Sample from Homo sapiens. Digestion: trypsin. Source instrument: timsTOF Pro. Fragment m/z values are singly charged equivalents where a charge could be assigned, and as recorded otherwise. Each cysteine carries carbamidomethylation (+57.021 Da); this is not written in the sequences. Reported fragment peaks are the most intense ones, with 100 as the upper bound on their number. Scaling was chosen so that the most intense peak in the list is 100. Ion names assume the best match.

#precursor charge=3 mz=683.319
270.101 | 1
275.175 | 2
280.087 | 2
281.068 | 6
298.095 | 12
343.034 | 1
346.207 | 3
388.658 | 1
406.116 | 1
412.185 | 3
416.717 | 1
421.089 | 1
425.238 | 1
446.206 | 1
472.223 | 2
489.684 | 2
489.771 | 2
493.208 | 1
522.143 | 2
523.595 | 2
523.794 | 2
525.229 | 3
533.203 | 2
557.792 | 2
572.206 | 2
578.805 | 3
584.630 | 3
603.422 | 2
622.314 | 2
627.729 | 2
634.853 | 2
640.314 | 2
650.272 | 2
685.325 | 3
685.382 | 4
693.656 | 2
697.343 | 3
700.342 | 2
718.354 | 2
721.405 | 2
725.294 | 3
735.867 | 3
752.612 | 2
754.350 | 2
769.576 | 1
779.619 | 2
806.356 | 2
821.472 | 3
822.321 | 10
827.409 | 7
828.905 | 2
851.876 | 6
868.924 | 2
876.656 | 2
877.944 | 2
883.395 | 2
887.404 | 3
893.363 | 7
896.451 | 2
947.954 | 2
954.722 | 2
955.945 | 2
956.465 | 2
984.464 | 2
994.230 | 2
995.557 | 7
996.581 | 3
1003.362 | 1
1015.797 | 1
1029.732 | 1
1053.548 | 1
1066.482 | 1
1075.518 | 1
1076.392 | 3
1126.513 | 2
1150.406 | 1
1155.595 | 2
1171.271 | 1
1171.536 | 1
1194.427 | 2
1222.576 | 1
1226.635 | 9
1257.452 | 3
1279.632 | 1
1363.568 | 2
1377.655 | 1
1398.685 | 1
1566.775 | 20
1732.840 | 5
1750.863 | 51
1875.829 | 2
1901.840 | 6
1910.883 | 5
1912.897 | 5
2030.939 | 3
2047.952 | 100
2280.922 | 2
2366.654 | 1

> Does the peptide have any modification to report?
No, none to report.

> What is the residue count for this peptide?
19 residues.

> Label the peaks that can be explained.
{"270.101": "a2", "275.175": "y2", "280.087": "b2-H2O", "298.095": "b2", "346.207": "y3", "412.185": "int PAGDA", "489.771": "y9-NH3++", "525.229": "int PSPAGD", "650.272": "b6", "685.382": "y6", "822.321": "b8", "827.409": "y16++", "851.876": "b16++", "887.404": "b17++", "893.363": "b9", "955.945": "y18++", "995.557": "y9", "1155.595": "y10", "1226.635": "y11", "1363.568": "b13", "1398.685": "y13", "1566.775": "y15", "1732.840": "y17-H2O", "1750.863": "y17", "1901.840": "b18", "1910.883": "y18", "2047.952": "precursor"}

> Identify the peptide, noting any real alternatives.
#1 HCPSPAGDACPGRPLEAQK - 99%

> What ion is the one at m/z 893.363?
The annotation at m/z 893.363 is b9, which stands for the first 9 residues (HCPSPAGDA), charge 1+.

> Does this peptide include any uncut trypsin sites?
Zero.

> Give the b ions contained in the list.
b2, b6, b8, b9, b13, b16, b17 and b18.

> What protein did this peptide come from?
Cartilage intermediate layer protein 2 (CILP2, Q8IUL8), residues 172 to 190.